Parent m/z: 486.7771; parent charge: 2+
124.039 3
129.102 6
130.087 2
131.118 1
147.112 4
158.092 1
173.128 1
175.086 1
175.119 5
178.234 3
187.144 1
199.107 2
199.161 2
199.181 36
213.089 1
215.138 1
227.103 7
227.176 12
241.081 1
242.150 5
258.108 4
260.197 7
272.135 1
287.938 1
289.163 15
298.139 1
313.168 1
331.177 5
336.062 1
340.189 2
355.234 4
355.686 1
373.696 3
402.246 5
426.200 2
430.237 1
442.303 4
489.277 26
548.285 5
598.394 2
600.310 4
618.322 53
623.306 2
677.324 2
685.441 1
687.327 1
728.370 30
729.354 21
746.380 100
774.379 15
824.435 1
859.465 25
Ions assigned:
- 175.119: y1
- 289.163: y3
- 402.246: y4
- 489.277: y5
- 618.322: y6
- 746.380: y7
- 373.696: y7 2+
- 859.465: y8
- 430.237: y8 2+
- 227.176: b2
- 355.234: b3
- 158.092: y1-NH3
- 272.135: y3-NH3
- 600.310: y6-H2O
- 728.370: y7-H2O
- 729.354: y7-NH3
- 199.181: a2
- 242.150: int. LQ
- 258.108: int. QE
Putative peptide: ILQESLGGR - 99%
Modifications: none; Monoisotopic mass: 971.5400 Da; Mass error: -0.4 ppm; Matched intensity: 79%; Cleavages seen: 7 of 8; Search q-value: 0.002

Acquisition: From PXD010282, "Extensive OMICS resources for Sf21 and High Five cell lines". The study's record names Spodoptera frugiperda and Trichoplusia ni. Experimental condition: strain: High Five; material: cells; extract: tryptic peptides, high pH reversed-phase prefractionated; method: MaxQuant Andromeda peak list, HCD FTMS. The sample was digested using trypsin. The software merged each recognised isotope cluster into one peak at charge 1.